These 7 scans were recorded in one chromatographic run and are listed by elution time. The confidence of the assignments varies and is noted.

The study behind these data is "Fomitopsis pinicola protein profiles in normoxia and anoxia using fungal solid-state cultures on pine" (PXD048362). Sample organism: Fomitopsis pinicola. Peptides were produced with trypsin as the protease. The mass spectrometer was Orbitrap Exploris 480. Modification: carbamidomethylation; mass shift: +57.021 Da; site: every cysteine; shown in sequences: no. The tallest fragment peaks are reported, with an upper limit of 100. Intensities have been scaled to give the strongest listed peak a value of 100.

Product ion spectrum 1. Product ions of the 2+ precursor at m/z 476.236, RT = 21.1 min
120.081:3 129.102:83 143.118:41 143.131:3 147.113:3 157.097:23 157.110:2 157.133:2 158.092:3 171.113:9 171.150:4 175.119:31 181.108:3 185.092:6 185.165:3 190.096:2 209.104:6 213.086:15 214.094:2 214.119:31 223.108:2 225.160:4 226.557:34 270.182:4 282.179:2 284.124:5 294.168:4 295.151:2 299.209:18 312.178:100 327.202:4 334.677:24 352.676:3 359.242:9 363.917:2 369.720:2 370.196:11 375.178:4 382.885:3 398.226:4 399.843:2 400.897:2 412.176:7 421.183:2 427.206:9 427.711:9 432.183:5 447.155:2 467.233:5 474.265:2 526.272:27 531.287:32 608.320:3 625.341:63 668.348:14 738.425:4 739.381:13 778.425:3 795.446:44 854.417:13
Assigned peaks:
157.110,y1-H2O
158.092,y1-NH3
175.119,y1
185.092,a2
213.086,b2
284.124,b3
334.677,y6++
359.242,y3
370.196,y7++
421.183,b4
427.711,y8++
467.233,precursor-H2O++
474.265,y4
531.287,y5
668.348,y6
739.381,y7
854.417,y8
Peptide call: PDAHGDLAR
ID confidence: 99%

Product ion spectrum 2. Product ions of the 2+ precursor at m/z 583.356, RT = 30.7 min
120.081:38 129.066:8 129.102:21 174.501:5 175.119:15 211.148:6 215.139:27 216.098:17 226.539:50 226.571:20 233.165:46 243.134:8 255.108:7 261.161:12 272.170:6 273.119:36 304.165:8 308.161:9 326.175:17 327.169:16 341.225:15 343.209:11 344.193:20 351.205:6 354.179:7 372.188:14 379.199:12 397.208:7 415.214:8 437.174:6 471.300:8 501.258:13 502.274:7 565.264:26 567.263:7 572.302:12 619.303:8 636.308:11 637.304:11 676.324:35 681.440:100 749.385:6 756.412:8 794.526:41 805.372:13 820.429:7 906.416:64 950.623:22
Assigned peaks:
175.119,y1
216.098,b2
255.108,b3-H2O
272.170,y2
273.119,b3
341.225,y6++
343.209,y3
344.193,a4
354.179,b4-H2O
372.188,b4
471.300,y4
681.440,y6
794.526,y7
950.623,y9
Peptide call: TNGVLPLKAPR
ID confidence: 99%

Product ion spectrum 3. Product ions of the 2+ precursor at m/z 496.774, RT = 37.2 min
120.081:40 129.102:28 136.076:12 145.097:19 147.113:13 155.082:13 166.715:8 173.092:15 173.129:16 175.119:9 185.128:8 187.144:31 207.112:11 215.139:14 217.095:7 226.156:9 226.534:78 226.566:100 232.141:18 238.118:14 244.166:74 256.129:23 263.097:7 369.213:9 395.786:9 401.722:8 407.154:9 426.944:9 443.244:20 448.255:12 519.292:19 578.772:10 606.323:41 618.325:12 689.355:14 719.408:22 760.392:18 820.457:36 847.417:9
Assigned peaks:
120.081,imm F
129.102,y1-H2O
145.097,a2
147.113,y1
155.082,b2-H2O
173.092,b2
187.144,int. TL-CO
215.139,int. TL
226.156,y2-H2O
244.166,y2
256.129,b3-H2O
369.213,b4-H2O
401.722,y8-H2O++
448.255,y4
519.292,y5
606.323,y6
719.408,y7
820.457,y8
Peptide call: ATTLSAGFPK
ID confidence: 99%

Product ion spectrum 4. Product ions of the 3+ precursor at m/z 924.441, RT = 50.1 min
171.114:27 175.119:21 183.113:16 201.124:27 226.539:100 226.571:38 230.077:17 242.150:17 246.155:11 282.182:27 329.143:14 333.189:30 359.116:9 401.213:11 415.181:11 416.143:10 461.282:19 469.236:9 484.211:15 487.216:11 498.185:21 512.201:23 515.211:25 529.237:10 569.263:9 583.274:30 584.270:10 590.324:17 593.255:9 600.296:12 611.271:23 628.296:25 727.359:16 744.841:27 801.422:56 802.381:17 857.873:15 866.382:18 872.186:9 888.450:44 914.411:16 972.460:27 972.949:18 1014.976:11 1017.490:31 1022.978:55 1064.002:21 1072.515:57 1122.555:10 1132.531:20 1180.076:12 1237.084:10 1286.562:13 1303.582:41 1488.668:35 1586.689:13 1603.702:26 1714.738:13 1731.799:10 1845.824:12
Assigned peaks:
175.119,y1
183.113,int. VT-H2O
201.124,int. VT
230.077,int. ND
242.150,int. IQ
246.155,y2
333.189,y3
401.213,y7++
415.181,b4
416.143,int. GNDE
461.282,y4
512.201,b5-NH3
590.324,y5
600.296,a6
611.271,b6-NH3
628.296,b6
727.359,b7
744.841,y14++
801.422,y7
857.873,y16-NH3++
866.382,y16++
888.450,y8
914.411,y17-NH3++
972.460,y18++
1017.490,y9
1022.978,y19++
1064.002,y20-NH3++
1072.515,y20++
1132.531,y10
1286.562,y12-NH3
1303.582,y12
1488.668,y14
1586.689,y15-NH3
1603.702,y15
1714.738,y16-NH3
Peptide call: VGED(+14.02)NVVTVIQDGQGNDESPNEKSAR
ID confidence: 50%
Alternative assignments: VGE(+14.02)DNVVTVIQDGQGNDESPNEKSAR - 30%; something else - 20%
The fragments leave the site open.

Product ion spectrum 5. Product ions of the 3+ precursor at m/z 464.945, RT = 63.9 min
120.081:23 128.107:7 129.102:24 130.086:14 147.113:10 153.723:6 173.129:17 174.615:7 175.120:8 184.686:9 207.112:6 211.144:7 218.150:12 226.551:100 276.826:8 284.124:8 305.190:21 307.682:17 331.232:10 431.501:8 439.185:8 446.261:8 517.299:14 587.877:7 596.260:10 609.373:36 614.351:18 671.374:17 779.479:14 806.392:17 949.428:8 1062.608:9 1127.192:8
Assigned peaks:
129.102,y1-H2O
130.086,y1-NH3
147.113,y1
175.120,b3-H2O++
211.144,b2
218.150,y2
284.124,int. PAD
305.190,b5++
307.682,y6++
331.232,y3
446.261,y4
517.299,y5
609.373,b5
614.351,y6
671.374,y7
779.479,b7
Peptide call: PLRLEIGPADIAK
ID confidence: 95%
Alternative assignments: PLRLEIGPADLAK - 5%
Leucine and isoleucine cannot be told apart here.

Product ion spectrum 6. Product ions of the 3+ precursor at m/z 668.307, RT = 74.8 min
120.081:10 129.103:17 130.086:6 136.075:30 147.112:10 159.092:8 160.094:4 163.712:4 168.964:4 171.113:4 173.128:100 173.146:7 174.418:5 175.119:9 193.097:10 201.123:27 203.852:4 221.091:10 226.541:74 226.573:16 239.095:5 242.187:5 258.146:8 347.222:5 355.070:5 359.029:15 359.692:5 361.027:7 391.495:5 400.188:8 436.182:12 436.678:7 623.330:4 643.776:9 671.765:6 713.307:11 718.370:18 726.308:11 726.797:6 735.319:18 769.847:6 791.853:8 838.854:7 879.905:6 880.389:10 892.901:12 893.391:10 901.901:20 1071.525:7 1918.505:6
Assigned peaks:
129.103,y1-H2O
130.086,y1-NH3
136.075,imm Y
147.112,y1
159.092,imm W
171.113,int. LG
173.128,a2
193.097,int. GY-CO
201.123,b2
221.091,int. GY
258.146,b3
359.692,y7++
718.370,b7
726.308,y13-H2O++
726.797,y13-NH3++
735.319,y13++
791.853,y14++
892.901,y16-H2O++
893.391,y16-NH3++
901.901,y16++
Peptide call: SLGYIPSDVWEPTGTNTK plus a calcium ion in place of two protons (+37.947 Da), site not determined
ID confidence: 40%
Alternative assignments: something else - 60%

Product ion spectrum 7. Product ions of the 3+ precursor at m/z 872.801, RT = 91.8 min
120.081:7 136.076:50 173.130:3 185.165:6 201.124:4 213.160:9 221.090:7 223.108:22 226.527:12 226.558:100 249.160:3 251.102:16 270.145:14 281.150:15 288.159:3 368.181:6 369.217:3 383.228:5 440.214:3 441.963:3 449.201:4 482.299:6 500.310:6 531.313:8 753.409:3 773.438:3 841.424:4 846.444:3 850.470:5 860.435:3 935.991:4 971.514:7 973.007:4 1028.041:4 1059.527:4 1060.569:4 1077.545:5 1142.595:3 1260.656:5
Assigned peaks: -
Peptide call: no peptide assigned